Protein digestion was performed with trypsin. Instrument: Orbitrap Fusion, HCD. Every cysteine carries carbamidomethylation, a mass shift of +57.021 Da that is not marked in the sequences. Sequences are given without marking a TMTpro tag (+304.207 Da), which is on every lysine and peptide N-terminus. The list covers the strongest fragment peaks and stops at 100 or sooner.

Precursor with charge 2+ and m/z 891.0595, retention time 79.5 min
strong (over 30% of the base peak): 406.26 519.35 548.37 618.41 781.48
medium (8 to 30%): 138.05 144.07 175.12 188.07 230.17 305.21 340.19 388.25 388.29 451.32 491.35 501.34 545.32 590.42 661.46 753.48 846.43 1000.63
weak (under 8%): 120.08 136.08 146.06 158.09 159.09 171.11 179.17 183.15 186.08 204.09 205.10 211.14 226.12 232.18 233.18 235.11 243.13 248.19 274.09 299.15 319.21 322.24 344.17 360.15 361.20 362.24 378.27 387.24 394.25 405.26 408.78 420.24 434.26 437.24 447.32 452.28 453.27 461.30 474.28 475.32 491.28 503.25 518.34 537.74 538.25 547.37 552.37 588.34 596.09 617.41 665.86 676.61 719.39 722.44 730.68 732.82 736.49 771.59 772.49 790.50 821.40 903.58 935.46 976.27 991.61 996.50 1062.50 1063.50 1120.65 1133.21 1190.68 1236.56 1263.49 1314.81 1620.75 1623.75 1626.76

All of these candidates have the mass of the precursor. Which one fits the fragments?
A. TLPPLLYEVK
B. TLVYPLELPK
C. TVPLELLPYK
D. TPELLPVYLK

B. Tally of matched b and y ions: 3 for A, 12 for B, 2 for C and 2 for D.

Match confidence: firm
Matched peaks: imm Y 136.08, internal PL-CO 183.15, internal PL 211.14, internal LE 243.13, cleaved tag 305.21, internal PLE 340.19, a1 378.27, b1 406.26, y1 451.32, internal PLEL 453.27, a2 491.35, b2-H2O 501.34, internal YPLE 503.25, b2 519.35, y2 548.37, a3 590.42, b3 618.41, y3 661.46, a4 753.48, y4-H2O 772.49, b4 781.48, y4 790.50, y5 903.58, b6 991.61, y6 1000.63, b7 1120.65